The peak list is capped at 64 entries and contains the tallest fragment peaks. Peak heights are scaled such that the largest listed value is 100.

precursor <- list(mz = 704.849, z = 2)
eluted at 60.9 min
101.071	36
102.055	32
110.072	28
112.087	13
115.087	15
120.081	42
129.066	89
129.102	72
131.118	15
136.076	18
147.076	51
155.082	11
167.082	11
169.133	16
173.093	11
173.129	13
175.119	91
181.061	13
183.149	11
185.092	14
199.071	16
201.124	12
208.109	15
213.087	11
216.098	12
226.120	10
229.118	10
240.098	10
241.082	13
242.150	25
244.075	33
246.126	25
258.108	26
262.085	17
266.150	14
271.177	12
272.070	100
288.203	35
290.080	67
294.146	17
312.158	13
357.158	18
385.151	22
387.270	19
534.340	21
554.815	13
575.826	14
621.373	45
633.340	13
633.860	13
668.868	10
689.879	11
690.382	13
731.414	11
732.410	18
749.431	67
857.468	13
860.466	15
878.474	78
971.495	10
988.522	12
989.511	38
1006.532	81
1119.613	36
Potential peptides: {"EC(+57.02)IQEQSFVIR": "very high, 99%"}
Mods: carbamidomethylation on C2 | Chemical formula: C60H97N17O20S | Calculated mass: 1407.6816 Da | Intensity explained: 58% | Bond coverage: 9 of 10 | From protein: Integrin beta-2 (ITGB2, P05107) | Residues: 419-429 | Taxon: Homo sapiens | Measured neutral mass: 1407.683 Da
Assignments: 101.071 (immonium Q), 102.055 (a1), 112.087 (immonium R-NH3), 120.081 (immonium F), 175.119 (y1), 216.098 (int(QS)), 240.098 (int(QE-H2O)), 242.150 (int(IQ)), 258.108 (int(QE)), 262.085 (a2), 271.177 (y2-NH3), 272.070 (b2-H2O), 288.203 (y2), 290.080 (b2), 385.151 (b3-H2O), 387.270 (y3), 534.340 (y4), 621.373 (y5), 731.414 (y6-H2O), 732.410 (y6-NH3), 749.431 (y6), 860.466 (y7-H2O), 878.474 (y7), 988.522 (y8-H2O), 989.511 (y8-NH3), 1006.532 (y8), 1119.613 (y9)

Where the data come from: The sample under study is from Homo sapiens. The sample: material: primary macrophages; treatment: uninfected; time: 6 h; extract: phosphopeptide enrichment (iron affinity); method: Q Exactive positive DDA top10 HCD, 110 min gradient. Precursors were fragmented using HCD.